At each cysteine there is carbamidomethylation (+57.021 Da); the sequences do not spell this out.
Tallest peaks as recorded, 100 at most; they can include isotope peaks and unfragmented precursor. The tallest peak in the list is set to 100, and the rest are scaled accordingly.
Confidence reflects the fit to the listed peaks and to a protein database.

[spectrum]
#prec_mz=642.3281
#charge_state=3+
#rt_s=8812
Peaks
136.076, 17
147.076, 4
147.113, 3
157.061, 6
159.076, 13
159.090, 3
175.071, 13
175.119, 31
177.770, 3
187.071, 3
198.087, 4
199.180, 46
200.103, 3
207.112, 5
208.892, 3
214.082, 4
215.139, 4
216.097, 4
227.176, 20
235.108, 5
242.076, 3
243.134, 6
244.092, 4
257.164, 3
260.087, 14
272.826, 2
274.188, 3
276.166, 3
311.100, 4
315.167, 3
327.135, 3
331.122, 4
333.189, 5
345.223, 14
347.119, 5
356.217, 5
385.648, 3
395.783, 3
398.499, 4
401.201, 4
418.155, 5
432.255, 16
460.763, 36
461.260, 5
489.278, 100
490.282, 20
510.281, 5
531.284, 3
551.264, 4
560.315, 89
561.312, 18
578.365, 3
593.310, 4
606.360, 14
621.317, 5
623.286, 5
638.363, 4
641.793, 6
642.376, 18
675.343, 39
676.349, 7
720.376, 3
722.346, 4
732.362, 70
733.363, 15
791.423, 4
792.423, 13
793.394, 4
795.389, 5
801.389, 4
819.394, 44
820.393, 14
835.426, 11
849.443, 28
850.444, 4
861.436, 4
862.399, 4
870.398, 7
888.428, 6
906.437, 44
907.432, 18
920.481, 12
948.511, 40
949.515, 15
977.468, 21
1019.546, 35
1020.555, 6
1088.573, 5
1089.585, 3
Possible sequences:
1) LLELHGEGVASSGDAGSAVR (99%)
Modifications: none | Formula: C80H133N25O30 | Precursor mass error: -1.3 ppm | Bond coverage: 16 of 19 | Protein match: Small ribosomal subunit protein eS1 (TRIADDRAFT_36460, B3S6Y0) | Neutral mass: 1923.962 Da
Matched peaks:
- 175.119: y(1)
- 274.188: y(2)
- 345.223: y(3)
- 432.255: y(4)
- 489.278: y(5)
- 560.315: y(6)
- 675.343: y(7)
- 732.362: y(8)
- 819.394: y(9)
- 906.437: y(10)
- 977.468: y(11)
- 227.176: b(2)
- 356.217: b(3)
- 606.360: b(5)
- 792.423: b(7)
- 849.443: b(8)
- 948.511: b(9)
- 1019.546: b(10)
- 510.281: b(10)++
- 257.164: y(2)-NH3
- 801.389: y(9)-H2O
- 401.201: y(9)-H2O++
- 888.428: y(10)-H2O
- 623.286: y(14)-NH3++
- 1088.573: b(11)-H2O
- 199.180: a(2)
- 578.365: a(5)
- 147.076: int SS-CO
- 157.061: int SS-H2O
- 159.076: int AS
- 175.071: int SS
- 187.071: int GE
- 198.087: int AGS-H2O
- 215.139: int LE-CO
- 216.097: int AGS
- 242.076: int SGD-H2O
- 243.134: int LE
- 244.092: int GEG
- 260.087: int SGD
- 315.167: int GVAS
- 331.122: int SGDA
- 347.119: int SSGD
- 490.282: y(5) M+1
- 676.349: y(7) M+1
- 733.363: y(8) M+1
- 820.393: y(9) M+1
- 850.444: b(8) M+1
- 907.432: y(10) M+1
- 949.515: b(9) M+1
- 1020.555: b(10) M+1
- 1089.585: b(11)-H2O M+1

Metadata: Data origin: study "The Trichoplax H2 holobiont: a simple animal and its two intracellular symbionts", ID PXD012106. The biological source of the sample is Trichoplax sp. H2. The sample: material: whole animals. The protease used was trypsin. Recorded with HCD fragmentation (instrument: Q Exactive).